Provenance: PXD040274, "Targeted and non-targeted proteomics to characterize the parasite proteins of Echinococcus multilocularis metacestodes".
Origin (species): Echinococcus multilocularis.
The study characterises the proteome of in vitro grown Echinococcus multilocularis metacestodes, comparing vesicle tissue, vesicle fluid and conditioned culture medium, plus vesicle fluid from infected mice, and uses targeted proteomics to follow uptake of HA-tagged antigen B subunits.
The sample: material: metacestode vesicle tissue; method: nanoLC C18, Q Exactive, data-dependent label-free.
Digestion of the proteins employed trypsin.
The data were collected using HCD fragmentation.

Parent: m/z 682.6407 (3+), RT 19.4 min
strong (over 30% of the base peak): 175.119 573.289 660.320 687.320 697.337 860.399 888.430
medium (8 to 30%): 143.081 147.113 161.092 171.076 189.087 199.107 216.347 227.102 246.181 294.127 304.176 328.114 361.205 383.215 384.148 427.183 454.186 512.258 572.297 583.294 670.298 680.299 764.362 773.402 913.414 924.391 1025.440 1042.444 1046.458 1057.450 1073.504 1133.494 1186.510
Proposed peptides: {"RFPGNDPESGEYNAEAHR": 0.99}
Modifications: none
Explained intensity: 52%
Bond coverage: 11 of 17
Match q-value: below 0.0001
Species: Echinococcus multilocularis
Neutral mass: 2044.900 Da
Residues the ladder does not order: R1-F2, P3-N5, P7-E8, G10-E11, A16-H17
Marked peaks:
- 687.320: b(6)
- 697.337: y(6)
- 860.399: y(7)
- 175.119: y(1)
- 583.294: y(5)
- 1133.494: y(10)
- 913.414: b(8)
- 304.176: b(2)
- 227.102: int(PE)
- 1046.458: y(9)
- 383.215: y(3)
- 512.258: y(4)
- 1186.510: b(11)
- 384.148: int(PGND)
- 199.107: int(PE-CO)
- 572.297: b(5)
- 680.299: y(12)²⁺
- 670.298: b(6)-NH3